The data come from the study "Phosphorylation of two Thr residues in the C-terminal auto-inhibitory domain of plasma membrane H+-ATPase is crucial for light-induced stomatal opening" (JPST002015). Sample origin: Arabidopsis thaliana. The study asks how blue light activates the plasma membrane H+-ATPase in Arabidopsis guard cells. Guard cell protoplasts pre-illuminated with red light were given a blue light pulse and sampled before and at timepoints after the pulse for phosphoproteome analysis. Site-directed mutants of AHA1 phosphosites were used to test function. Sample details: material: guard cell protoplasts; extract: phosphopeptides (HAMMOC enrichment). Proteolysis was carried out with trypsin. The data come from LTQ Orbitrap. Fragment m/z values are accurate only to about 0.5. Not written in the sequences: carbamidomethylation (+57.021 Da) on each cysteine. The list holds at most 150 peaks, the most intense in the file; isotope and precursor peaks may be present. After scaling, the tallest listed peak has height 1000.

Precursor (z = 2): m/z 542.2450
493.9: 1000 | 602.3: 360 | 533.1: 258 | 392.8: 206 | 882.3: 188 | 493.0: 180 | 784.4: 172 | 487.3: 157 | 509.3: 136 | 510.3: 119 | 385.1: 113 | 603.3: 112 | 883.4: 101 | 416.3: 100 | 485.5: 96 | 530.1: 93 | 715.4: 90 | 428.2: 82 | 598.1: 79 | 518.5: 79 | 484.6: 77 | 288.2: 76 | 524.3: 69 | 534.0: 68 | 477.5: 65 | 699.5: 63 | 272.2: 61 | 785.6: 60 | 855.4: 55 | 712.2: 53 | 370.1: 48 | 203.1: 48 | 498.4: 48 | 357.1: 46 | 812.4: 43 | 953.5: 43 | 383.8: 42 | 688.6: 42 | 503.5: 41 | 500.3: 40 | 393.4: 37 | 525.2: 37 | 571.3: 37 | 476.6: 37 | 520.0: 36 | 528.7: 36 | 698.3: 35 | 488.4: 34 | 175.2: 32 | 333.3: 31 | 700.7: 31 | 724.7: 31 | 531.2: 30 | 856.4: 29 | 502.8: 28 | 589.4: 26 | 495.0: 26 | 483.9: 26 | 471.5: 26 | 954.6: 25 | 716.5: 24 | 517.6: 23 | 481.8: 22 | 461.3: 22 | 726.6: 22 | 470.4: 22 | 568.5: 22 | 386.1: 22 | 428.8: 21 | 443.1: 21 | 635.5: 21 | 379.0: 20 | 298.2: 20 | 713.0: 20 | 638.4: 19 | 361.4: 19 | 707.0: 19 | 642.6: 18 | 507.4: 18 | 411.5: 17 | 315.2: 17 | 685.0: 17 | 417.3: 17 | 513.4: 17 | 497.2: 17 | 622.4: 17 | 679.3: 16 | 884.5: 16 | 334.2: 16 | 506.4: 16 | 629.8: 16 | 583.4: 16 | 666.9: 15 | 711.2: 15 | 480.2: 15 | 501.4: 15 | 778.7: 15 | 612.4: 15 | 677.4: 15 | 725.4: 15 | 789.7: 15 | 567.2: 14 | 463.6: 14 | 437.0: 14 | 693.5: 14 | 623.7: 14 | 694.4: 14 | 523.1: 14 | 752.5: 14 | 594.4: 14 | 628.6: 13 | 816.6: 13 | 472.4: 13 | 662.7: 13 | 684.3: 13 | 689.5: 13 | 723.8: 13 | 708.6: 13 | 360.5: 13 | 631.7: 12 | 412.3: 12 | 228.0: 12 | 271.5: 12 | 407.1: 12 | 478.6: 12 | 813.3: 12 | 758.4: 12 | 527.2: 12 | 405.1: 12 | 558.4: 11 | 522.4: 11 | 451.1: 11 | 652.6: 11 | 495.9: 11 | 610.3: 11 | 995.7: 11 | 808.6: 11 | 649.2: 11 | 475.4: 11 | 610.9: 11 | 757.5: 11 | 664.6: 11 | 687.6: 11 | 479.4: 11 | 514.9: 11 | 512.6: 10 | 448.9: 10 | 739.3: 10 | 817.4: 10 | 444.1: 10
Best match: NGVDVVS(+79.97)GTR, favoured, 70%
Precursor neutral mass: 1082.475 Da
Assignments: y1 (175.2), y3 (333.3), y9^2 or b5 (485.5), y4 (500.3), parent-18^2 (533.1), y6 (698.3), y7-98 (715.4), y7-98 isotope (716.5)